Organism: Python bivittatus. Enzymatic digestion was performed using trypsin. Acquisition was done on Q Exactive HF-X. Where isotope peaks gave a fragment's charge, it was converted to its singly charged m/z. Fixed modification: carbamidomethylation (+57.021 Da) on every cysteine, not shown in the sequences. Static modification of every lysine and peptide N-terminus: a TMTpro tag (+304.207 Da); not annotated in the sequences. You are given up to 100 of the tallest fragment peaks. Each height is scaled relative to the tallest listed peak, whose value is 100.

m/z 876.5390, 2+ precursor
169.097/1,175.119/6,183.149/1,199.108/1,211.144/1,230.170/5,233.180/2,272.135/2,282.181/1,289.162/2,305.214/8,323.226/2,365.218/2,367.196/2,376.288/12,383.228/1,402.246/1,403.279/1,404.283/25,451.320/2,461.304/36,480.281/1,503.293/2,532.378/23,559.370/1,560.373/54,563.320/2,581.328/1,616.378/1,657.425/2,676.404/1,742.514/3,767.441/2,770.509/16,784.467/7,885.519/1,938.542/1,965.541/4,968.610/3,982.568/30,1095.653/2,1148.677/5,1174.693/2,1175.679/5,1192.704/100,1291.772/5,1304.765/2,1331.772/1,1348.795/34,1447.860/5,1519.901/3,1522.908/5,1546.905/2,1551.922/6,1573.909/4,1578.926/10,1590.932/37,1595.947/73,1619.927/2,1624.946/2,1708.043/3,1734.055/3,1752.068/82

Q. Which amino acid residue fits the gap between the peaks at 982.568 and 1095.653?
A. The distance between the peaks is 113.085, which fits the residue mass of leucine or isoleucine (L/I), 113.084.

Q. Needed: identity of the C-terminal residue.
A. Arginine, symbol R.

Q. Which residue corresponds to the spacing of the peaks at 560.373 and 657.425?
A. The gap equals 97.052 and corresponds to proline (P), which has a residue mass of 97.053.

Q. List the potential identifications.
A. VGVPIPTPALTINR (very strong)

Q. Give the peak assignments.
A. int(PA) at 169.097; y1 at 175.119; int(PI-28) at 183.149; int(PT) at 199.108; int(PI) at 211.144; y2-17 at 272.135; int(PAL) at 282.181; y2 at 289.162; cleaved tag at 305.214; int(PTPA) at 367.196; a1 at 376.288; int(TPAL) at 383.228; y3 at 402.246; b1 at 404.283; b2 at 461.304; int(PTPAL) at 480.281; y4 at 503.293; a3 at 532.378; b3 at 560.373; int(PTPALT) at 581.328; y5 at 616.378; b4 at 657.425; a5 at 742.514; y7-17 at 767.441; b5 at 770.509; y7 at 784.467; y8 at 885.519; y9-17 at 965.541; b7 at 968.610; y9 at 982.568; y10 at 1095.653; y11-18 at 1174.693; y11-17 at 1175.679; y11 at 1192.704; y12 at 1291.772; y13-17 at 1331.772; y13 at 1348.795; precursor at 1752.068

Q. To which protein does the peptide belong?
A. 3-ketoacyl-CoA thiolase, mitochondrial (ACAA2, A0A9F2QY39), residues 77 to 90.

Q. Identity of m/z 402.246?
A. At m/z 402.246: y3, corresponding to the last 3 residues (INR), charge 1+.

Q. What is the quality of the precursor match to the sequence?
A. We calculate m/z 876.5388, so the error is +0.3 ppm.